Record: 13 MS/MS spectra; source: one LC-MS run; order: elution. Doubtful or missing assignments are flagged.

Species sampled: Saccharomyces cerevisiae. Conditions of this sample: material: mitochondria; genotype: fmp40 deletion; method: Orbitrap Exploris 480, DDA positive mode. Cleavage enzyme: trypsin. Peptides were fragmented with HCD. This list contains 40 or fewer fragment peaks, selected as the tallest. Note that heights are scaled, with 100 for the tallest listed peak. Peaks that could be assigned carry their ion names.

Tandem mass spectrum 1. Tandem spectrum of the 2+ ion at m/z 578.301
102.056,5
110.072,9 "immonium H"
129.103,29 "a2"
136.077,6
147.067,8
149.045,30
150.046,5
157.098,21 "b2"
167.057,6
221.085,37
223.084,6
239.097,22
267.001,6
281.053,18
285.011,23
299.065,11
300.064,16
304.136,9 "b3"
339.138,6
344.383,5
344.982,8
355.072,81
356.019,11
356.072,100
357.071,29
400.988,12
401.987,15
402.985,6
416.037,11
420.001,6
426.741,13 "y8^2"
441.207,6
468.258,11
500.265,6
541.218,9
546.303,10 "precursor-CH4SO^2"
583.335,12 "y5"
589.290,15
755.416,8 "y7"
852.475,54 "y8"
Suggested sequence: GVM[Oxidation]PTAHLSAR (90%)
PTMs: oxidation on M3
Calculated mass: 1154.5866 Da
Protein match: Uncharacterized ABC transporter ATP-binding protein YDR061W (YDR061W, Q12298)
Location: 90-100
Neutral mass: 1154.587 Da

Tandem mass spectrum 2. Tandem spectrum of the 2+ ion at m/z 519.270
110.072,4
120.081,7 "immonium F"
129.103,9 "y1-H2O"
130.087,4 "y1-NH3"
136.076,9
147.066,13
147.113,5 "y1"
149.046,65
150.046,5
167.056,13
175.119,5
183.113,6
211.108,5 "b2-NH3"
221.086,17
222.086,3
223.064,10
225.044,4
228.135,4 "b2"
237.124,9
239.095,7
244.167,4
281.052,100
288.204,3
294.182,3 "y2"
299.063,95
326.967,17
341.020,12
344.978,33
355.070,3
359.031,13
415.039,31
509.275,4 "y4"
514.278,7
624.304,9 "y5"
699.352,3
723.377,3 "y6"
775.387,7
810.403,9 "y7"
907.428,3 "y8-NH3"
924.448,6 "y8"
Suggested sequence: LNSVDNTFK (90%)
PTMs: none
Calculated mass: 1036.5189 Da
Protein match: Phenylalanine--tRNA ligase, mitochondrial (MSF1, P08425)
Location: 72-80
Neutral mass: 1036.525 Da

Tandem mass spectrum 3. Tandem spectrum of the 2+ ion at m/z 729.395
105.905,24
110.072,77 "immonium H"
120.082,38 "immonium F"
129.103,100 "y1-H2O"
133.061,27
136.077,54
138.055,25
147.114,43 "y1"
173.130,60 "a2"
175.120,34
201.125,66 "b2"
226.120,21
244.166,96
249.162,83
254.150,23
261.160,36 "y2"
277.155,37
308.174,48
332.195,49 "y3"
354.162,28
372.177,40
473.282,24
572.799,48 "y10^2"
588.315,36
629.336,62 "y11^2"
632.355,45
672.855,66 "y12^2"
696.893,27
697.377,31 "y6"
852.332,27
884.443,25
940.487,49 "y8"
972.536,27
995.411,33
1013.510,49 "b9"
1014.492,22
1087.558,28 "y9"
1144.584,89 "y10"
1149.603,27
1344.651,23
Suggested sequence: LSIGFDKDHIANK (99%)
PTMs: none
Calculated mass: 1456.7674 Da
Protein match: Probable NADPH:adrenodoxin oxidoreductase, mitochondrial (ARH1, P48360)
Location: 375-387
Neutral mass: 1456.775 Da

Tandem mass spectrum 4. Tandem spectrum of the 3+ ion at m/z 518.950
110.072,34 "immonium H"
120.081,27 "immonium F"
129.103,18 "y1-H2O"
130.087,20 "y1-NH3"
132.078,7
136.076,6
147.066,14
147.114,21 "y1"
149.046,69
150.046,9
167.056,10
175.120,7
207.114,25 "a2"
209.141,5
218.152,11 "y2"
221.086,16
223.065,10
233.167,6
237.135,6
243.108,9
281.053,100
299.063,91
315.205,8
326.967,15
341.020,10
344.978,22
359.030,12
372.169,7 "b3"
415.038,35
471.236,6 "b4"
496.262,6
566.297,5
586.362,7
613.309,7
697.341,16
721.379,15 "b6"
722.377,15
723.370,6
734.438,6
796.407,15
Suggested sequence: SFHVLHLSSTDIAK (90%)
PTMs: none
Calculated mass: 1553.8202 Da
Protein match: ATPase expression protein 1, mitochondrial (AEP1, P32493)
Location: 139-152
Neutral mass: 1553.828 Da

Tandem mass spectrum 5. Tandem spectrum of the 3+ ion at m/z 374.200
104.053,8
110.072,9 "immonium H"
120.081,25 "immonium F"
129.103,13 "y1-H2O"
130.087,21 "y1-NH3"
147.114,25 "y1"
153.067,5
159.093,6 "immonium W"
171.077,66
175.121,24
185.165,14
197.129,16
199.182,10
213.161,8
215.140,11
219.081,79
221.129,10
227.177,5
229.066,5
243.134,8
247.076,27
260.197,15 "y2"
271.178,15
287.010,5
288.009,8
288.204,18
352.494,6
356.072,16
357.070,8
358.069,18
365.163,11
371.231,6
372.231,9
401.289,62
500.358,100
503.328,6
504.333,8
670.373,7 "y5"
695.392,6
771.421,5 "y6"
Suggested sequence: TTFTWSHLK (99%)
PTMs: none
Calculated mass: 1119.5713 Da
Protein match: Intron-encoded DNA endonuclease aI3 (AI3, P03877)
Location: 400-408
Neutral mass: 1119.578 Da

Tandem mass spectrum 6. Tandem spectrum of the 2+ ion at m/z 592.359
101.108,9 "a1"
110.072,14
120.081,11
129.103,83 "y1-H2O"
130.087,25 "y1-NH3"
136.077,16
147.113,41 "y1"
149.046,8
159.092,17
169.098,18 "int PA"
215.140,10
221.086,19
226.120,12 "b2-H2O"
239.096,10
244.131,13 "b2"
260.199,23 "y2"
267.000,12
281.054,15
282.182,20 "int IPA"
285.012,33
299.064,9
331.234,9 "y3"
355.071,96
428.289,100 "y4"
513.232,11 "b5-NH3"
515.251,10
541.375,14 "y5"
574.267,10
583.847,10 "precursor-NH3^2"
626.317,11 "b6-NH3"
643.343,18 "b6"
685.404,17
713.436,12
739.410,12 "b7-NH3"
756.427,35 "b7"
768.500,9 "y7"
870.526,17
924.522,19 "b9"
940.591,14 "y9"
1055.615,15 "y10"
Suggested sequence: KDTANLIPALK (99%)
PTMs: none
Calculated mass: 1182.6972 Da
Protein match: Protein ATP12, mitochondrial (ATP12, P22135)
Location: 266-276
Neutral mass: 1182.703 Da

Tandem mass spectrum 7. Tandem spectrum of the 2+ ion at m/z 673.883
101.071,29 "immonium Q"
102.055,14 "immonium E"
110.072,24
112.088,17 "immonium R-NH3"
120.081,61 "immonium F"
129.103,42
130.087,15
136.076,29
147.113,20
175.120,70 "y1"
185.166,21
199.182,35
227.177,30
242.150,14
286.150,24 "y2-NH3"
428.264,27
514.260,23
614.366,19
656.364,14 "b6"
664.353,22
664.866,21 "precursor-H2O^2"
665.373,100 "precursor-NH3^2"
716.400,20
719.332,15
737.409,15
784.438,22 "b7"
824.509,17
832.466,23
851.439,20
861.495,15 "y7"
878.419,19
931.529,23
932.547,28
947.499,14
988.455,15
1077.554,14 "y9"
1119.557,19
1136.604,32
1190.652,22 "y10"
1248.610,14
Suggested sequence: RLSEGLQFLQR (99%)
PTMs: none
Calculated mass: 1345.7466 Da
Protein match: Glutamate--tRNA ligase, mitochondrial (MSE1, P48525)
Location: 523-533
Neutral mass: 1345.751 Da

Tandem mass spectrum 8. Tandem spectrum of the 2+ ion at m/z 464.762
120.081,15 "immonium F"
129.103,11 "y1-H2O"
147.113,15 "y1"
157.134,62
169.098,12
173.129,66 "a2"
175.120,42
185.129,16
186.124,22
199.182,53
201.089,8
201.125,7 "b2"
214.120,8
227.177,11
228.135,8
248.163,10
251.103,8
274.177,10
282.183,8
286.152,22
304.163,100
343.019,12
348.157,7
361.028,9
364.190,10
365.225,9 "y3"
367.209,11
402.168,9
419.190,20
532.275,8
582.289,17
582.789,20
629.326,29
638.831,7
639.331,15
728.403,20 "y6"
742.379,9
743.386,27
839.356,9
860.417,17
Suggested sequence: SISYLFAK (90%)
PTMs: none
Calculated mass: 927.5066 Da
Protein match: ATPase expression protein 2, mitochondrial (AEP2, P22136)
Location: 119-126
Neutral mass: 927.509 Da

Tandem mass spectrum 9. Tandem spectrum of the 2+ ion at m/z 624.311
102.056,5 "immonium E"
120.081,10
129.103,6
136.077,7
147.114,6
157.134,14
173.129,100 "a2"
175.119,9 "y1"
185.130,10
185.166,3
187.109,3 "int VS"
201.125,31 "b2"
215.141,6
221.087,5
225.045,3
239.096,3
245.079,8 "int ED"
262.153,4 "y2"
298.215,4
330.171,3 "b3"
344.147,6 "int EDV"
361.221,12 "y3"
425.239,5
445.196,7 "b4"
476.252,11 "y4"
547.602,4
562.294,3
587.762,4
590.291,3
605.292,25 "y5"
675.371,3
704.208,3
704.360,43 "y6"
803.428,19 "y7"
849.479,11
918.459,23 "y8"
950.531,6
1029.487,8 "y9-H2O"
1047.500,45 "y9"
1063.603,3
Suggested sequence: SIEDVVEDVSR (99%)
PTMs: none
Calculated mass: 1246.6041 Da
Protein match: Tryptophan--tRNA ligase, mitochondrial (MSW1, P04803)
Location: 305-315
Neutral mass: 1246.607 Da
Probable second peptide in the scan: AIITPDYTLIK/2 at m/z 624.37, with y1 = 147.114, b2 = 185.130, b3 = 298.215, y7 = 849.479, y8 = 950.531, y9 = 1063.603

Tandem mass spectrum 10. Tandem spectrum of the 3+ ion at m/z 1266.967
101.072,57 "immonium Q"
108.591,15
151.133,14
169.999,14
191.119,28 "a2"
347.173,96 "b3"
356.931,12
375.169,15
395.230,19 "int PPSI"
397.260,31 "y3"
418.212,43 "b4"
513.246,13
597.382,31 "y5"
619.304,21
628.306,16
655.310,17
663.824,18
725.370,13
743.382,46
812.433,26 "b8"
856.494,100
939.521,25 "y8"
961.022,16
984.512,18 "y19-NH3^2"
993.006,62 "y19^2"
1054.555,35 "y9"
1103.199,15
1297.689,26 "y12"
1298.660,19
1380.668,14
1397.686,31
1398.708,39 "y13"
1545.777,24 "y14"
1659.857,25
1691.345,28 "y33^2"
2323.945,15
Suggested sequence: AFQAPPSISNFPQGTEAAPLGTAM[Oxidation]TGSVDENVSIHLK (90%)
PTMs: oxidation on M24
Calculated mass: 3797.8571 Da
Protein match: 2-oxoglutarate dehydrogenase, mitochondrial (KGD1, P20967)
Location: 88-124
Neutral mass: 3797.879 Da

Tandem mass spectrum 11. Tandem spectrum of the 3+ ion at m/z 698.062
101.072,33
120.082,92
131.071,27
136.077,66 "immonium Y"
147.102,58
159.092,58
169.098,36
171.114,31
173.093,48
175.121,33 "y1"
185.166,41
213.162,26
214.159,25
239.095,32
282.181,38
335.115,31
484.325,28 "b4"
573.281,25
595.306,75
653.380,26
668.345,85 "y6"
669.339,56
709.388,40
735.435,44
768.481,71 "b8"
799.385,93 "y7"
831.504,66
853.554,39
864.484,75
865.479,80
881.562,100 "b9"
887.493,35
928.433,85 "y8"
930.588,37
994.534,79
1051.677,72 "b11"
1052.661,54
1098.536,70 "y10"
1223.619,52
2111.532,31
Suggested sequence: RLTIIGGGIIGLEMGSVYSR (90%)
PTMs: none
Calculated mass: 2091.1510 Da
Protein match: Dihydrolipoyl dehydrogenase, mitochondrial (LPD1, P09624)
Location: 206-225
Neutral mass: 2091.164 Da

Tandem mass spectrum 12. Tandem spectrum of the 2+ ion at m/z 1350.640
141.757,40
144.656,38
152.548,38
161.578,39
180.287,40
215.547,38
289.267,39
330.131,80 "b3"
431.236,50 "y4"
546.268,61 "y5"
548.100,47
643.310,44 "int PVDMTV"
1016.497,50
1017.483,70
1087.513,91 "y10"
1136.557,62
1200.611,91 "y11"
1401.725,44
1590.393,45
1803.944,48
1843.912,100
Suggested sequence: EAEINWDPVDMTVLANEQVDAQGR (60%)
Neutral mass: 2699.265 Da

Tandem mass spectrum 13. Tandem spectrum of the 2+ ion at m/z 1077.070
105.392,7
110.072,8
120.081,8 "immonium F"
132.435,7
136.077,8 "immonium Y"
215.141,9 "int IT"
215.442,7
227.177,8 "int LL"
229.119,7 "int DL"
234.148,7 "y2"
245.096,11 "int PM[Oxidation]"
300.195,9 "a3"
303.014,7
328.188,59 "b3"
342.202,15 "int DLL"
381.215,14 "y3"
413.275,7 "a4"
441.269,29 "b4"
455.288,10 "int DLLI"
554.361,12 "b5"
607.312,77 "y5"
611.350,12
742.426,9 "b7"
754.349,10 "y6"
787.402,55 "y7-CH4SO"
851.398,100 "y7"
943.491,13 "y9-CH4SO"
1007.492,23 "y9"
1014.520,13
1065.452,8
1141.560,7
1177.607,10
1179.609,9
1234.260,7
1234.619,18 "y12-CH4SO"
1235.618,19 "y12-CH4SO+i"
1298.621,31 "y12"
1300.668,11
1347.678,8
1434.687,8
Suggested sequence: VDLLITSLGYAGVPM[Oxidation]PEFSK (99%)
PTMs: oxidation on M15
Calculated mass: 2152.1126 Da
Protein match: Probable NADPH:adrenodoxin oxidoreductase, mitochondrial (ARH1, P48360)
Location: 355-374
Neutral mass: 2152.125 Da